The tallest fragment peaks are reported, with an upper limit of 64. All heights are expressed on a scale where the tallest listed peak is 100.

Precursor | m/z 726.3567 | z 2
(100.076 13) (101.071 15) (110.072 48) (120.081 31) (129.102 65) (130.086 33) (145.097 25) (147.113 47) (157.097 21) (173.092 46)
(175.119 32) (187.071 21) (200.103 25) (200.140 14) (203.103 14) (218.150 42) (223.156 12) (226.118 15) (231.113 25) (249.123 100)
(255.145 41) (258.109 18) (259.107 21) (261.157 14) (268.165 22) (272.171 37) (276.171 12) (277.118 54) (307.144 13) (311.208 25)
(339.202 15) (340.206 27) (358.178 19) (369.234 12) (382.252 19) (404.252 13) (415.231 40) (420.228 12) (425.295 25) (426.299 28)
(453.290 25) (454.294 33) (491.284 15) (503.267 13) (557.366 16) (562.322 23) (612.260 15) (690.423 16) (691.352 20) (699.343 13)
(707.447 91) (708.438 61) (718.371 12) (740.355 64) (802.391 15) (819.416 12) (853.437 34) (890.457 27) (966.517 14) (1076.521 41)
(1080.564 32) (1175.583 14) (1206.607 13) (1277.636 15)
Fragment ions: imm. Q = 101.071; imm. F = 120.081; y1-H2O = 129.102; y1-NH3 = 130.086; y1 = 147.113; y2-H2O = 200.140; y2 = 218.150; a2 = 249.123; int. GEA = 258.109; b2-H2O = 259.107; b2 = 277.118; b3-H2O = 358.178; y4 = 404.252; y5 = 491.284; y6 = 562.322; y7 = 691.352; y8-NH3 = 802.391; y8 = 819.416; y9 = 890.457; y11 = 1076.521; y12 = 1175.583
Proposed peptide: EFVGEAQEASSVAK (0.99)
Observed mass: 1450.699 Da

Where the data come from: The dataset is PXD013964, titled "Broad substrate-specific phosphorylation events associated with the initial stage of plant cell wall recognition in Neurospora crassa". The sample under study is from Neurospora crassa. Recorded for this sample: strain: FGSC 2489; genotype: wild type; medium: Vogel's salts, pre-grown on 2% sucrose; treatment: glucomannodextrins; dose: 2 mM; time: 2 minute. Cleaved with trypsin. The mass spectrometer was Q Exactive.